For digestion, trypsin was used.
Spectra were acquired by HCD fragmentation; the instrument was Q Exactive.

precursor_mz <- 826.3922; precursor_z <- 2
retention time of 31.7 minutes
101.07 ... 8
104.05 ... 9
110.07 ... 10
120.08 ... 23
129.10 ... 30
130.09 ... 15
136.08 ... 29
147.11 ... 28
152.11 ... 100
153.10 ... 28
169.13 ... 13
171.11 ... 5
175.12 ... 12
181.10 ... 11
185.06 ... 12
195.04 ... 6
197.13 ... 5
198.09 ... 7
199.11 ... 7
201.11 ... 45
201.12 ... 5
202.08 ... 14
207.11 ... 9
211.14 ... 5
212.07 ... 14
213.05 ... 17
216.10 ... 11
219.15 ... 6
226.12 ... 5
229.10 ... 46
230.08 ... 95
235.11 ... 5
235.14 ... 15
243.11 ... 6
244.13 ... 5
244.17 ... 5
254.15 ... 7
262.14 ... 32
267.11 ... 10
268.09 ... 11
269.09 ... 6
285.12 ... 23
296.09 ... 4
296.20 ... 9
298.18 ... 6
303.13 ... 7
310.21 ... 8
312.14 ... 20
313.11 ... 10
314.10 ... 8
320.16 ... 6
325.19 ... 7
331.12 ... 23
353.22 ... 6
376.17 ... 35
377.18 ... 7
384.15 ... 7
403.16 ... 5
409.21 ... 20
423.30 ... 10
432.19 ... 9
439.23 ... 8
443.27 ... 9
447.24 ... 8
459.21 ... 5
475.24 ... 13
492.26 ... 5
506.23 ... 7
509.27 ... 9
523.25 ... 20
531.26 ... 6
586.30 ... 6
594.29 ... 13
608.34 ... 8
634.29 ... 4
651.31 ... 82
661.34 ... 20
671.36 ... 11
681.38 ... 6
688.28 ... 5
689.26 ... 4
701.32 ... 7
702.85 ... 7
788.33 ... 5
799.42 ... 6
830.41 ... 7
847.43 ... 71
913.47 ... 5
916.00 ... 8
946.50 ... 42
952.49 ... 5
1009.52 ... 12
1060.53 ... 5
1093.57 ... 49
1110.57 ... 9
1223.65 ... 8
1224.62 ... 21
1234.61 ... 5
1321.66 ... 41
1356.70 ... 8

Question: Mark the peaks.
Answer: 147.11 [y1 +K], 262.14 [y2 +D], 409.21 [y3 +F], 523.25 [y4 +N], 594.29 [y5 +A], 651.31 [y6 +G], 847.43 [y7 +K[+68.0262]], 946.50 [y8 +V], 1093.57 [y9 +F], 1224.62 [y10 +M], 1321.66 [y11 +P], 661.34 [y11^2], 230.08 [b2 +DN], 331.12 [b3 +T], 129.10 [y1-H2O], 130.09 [y1-NH3], 244.13 [y2-H2O], 506.23 [y4-NH3], 634.29 [y6-NH3], 830.41 [y7-NH3], 702.85 [y12-H2O^2], 212.07 [b2-H2O], 213.05 [b2-NH3], 313.11 [b3-H2O], 314.10 [b3-NH3], 688.28 [b6-H2O], 689.26 [b6-NH3], 788.33 [b7-NH3], 202.08 [a2], 303.13 [a3], 171.11 [internal TP-CO], 181.10 [internal TP-H2O], 198.09 [internal NT-H2O], 199.11 [internal TP], 201.11 [internal PM-CO], 216.10 [internal NT], 229.10 [internal PM], 243.11 [internal GAN], 254.15 [internal K[+68.0262]G], 296.20 [internal VK[+68.0262]], 325.19 [internal K[+68.0262]GA], 353.22 [internal VK[+68.0262]G], 376.17 [internal PMF], 439.23 [internal K[+68.0262]GAN], 443.27 [internal FVK[+68.0262]], 475.24 [internal PMFV], 671.36 [internal PMFVK[+68.0262]], 104.05 [imm M], 120.08 [imm F]

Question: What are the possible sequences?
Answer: DNTPMFVK[+68.0262]GANFDK [almost certain, 99%]

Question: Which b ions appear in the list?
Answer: b2 and b3.

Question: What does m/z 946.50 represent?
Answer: The signal at m/z 946.50 is annotated y8: the last 8 residues (VKGANFDK), charge 1+.

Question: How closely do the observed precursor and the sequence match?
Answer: The computed m/z is 826.3929; the error is therefore -0.8 ppm.

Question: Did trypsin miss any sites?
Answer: Missed sites: 0.